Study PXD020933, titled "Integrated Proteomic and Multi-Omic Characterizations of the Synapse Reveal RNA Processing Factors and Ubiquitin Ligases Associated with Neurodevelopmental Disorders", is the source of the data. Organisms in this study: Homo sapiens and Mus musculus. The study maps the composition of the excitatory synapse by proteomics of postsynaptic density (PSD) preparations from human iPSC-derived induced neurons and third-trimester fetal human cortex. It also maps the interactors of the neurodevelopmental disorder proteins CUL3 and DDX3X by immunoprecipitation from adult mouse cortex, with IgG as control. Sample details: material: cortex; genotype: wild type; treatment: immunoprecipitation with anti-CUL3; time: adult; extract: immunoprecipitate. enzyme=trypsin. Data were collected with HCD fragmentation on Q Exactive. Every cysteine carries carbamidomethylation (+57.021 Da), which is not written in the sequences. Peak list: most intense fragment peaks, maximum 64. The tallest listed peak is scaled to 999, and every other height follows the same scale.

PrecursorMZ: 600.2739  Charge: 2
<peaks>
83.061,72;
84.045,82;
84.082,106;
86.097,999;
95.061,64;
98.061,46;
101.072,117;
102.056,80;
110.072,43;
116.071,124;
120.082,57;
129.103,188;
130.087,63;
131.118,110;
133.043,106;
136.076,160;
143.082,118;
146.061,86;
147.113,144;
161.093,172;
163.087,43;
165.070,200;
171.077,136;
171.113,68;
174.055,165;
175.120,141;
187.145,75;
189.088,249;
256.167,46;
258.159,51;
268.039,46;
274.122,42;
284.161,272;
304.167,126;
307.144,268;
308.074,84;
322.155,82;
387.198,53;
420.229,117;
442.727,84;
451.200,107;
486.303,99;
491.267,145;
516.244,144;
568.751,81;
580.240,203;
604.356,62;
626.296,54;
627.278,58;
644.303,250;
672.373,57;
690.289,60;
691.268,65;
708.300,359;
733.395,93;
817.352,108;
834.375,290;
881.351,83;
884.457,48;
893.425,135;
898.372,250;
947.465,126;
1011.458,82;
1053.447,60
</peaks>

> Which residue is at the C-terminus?
R, that is, arginine.

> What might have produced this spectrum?
STLW[Trp->Kynurenin]QEEM[Oxidation]R [90%]

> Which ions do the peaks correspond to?
84.045 [imm(E-H2O)], 86.097 [imm(L/I)], 101.072 [imm(Q)], 102.056 [imm(E)], 161.093 [a2+], 171.077 [b2-H2O+], 175.120 [y1+], 189.088 [b2+], 258.159 [y2-CH4SO+], 284.161 [b3-H2O+], 322.155 [y2+], 387.198 [y3-CH4SO+], 451.200 [y3+], 516.244 [y4-CH4SO+], 580.240 [y4+], 644.303 [y5-CH4SO+], 690.289 [y5-H2O+], 691.268 [y5-NH3+], 708.300 [y5+], 834.375 [y6-CH4SO+], 881.351 [y6-NH3+], 898.372 [y6+], 947.465 [y7-CH4SO+], 1011.458 [y7+]

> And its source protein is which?
Myosin phosphatase Rho-interacting protein (MPRIP, Q6WCQ1, Homo sapiens), residues 201 to 209; number of other genes with the same peptide: 2.